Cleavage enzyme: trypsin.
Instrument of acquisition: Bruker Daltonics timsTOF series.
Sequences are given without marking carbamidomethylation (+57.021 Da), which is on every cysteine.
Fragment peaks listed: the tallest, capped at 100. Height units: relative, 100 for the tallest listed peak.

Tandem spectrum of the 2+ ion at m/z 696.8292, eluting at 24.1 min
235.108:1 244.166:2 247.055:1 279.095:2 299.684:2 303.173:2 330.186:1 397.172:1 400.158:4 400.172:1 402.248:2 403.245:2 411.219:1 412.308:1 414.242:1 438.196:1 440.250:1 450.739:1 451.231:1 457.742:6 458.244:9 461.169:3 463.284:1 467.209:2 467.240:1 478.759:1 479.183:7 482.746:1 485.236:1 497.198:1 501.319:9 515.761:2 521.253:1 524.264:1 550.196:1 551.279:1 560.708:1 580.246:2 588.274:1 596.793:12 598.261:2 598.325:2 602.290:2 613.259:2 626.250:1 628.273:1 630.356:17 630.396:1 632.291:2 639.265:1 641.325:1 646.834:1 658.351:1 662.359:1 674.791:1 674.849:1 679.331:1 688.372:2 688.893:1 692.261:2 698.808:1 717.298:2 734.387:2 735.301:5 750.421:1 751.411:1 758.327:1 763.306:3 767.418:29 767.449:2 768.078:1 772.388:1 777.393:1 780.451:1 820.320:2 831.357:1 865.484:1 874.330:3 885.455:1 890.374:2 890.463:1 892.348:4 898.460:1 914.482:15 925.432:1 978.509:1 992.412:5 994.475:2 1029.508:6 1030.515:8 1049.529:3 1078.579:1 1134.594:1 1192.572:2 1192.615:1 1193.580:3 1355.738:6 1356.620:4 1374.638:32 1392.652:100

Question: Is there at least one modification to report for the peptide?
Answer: Negative.

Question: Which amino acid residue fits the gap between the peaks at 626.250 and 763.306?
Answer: Gap of 137.056 observed, consistent with residue mass 137.059 for histidine (H).

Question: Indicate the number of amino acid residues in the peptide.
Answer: 11 residues in total.

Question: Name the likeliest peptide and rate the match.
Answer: EAYDFHEVVQR, confident, 99%

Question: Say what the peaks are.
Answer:
- parent, 1392.652
- y6, 767.418
- y5, 630.356
- y7, 914.482
- y9^2, 596.793
- y4, 501.319
- y8 iso1, 1030.515
- b4, 479.183
- y8, 1029.508
- y7^2, 457.742
- b7, 892.348
- b7-H2O, 874.330
- b6, 763.306
- b4-H2O, 461.169
- y2, 303.173
- y3, 402.248
- y9, 1192.572
- b5, 626.250
- y9-NH3^2, 588.274

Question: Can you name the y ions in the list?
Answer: y2, y3, y4, y5, y6, y7, y8 and y9.